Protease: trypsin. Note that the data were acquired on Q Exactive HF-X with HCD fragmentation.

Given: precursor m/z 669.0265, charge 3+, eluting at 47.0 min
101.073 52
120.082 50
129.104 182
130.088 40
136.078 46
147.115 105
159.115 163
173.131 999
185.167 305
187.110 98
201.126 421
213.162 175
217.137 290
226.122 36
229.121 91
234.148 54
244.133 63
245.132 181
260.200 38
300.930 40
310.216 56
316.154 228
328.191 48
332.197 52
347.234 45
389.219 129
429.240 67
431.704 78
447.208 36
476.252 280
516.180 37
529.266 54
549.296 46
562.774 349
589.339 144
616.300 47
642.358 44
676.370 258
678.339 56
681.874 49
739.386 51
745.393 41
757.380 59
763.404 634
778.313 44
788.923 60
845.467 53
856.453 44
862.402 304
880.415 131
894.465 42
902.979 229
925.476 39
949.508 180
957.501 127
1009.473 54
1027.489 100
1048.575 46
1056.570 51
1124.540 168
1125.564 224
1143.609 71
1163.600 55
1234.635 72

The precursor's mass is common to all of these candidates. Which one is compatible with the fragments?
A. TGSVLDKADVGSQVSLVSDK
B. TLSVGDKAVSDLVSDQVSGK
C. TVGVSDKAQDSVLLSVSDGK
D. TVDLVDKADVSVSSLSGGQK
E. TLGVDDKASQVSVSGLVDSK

Result: D, TVDLVDKADVSVSSLSGGQK. Count the b and y ions that match: 1 for A, 1 for B, 3 for C, 22 for D and 2 for E.

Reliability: near certain, 99%
Matched peaks: imm Q = 101.073, y(1)-H2O = 129.104, y(1)-NH3 = 130.088, y(1) = 147.115, int(VS-CO) = 159.115, a(2) = 173.131, int(LV-CO) = 185.167, int(VS) = 187.110, b(2) = 201.126, int(LV) = 213.162, int(DL) = 229.121, int(DK) = 244.133, b(3) = 316.154, int(VDL) = 328.191, y(3) = 332.197, y(4) = 389.219, b(4) = 429.240, y(5) = 476.252, y(6) = 589.339, y(7) = 676.370, y(14) 2+ = 681.874, y(15) 2+ = 739.386, y(8)-H2O = 745.393, y(8) = 763.404, y(16) 2+ = 788.923, y(17) 2+ = 845.467, y(18)-NH3 2+ = 894.465, y(18) 2+ = 902.979, y(10) = 949.508, b(9) = 957.501, y(11) = 1048.575, b(10) = 1056.570, b(11) = 1143.609, y(12) = 1163.600, y(13) = 1234.635